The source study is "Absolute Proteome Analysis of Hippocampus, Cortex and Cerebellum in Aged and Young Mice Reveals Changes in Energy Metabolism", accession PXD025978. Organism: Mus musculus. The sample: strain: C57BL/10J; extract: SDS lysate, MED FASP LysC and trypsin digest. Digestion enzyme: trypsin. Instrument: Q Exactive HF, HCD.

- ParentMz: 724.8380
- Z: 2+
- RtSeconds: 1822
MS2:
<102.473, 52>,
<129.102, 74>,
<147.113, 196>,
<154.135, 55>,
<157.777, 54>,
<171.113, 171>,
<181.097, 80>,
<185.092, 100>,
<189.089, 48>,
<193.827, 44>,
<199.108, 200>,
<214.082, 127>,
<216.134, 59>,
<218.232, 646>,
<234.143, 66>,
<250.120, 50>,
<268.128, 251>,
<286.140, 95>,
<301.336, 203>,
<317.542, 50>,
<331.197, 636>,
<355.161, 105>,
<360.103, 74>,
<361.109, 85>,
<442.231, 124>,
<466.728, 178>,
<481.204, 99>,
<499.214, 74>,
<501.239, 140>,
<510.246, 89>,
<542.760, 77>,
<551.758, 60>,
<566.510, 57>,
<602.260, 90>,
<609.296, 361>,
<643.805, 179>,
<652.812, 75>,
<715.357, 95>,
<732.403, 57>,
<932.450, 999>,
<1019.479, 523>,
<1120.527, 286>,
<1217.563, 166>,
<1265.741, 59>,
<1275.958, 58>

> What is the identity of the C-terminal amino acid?
Lysine, i.e. K.

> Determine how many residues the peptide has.
15 amino acid residues.

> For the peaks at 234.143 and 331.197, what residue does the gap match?
The two peaks differ by 97.054; this matches proline (P), residue mass 97.053.

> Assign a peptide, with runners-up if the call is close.
GSSPTSPCSSVQPSK, firm

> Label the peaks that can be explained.
147.113 y1 +K | 234.143 y2 +S | 331.197 y3 +P | 932.450 y9 | 466.728 y9++ | 1019.479 y10 +S | 510.246 y10++ | 1120.527 y11 +T | 609.296 y12++ +P | 652.812 y13++ +S | 129.102 y1-H2O | 216.134 y2-H2O | 442.231 y4-NH3 | 715.357 y7-NH3 | 501.239 y10-H2O++ | 551.758 y11-H2O++ | 643.805 y13-H2O++ | 214.082 b3-H2O | 499.214 b6-H2O | 171.113 internal-PT-CO | 181.097 internal-PT-H2O | 185.092 internal-SP | 199.108 internal-PT | 268.128 internal-SPT-H2O | 286.140 internal-SPT | 602.260 internal-PCSSVQ

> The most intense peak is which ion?
At m/z 932.450: y9, corresponding to the last 9 residues (PCSSVQPSK), charge 1+.

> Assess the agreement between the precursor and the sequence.
The deviation from the calculated m/z of 724.8379 is +0.1 ppm.

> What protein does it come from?
Double-stranded RNA-binding protein Staufen homolog 2 (Stau2, Q8CJ67), residues 484 to 498.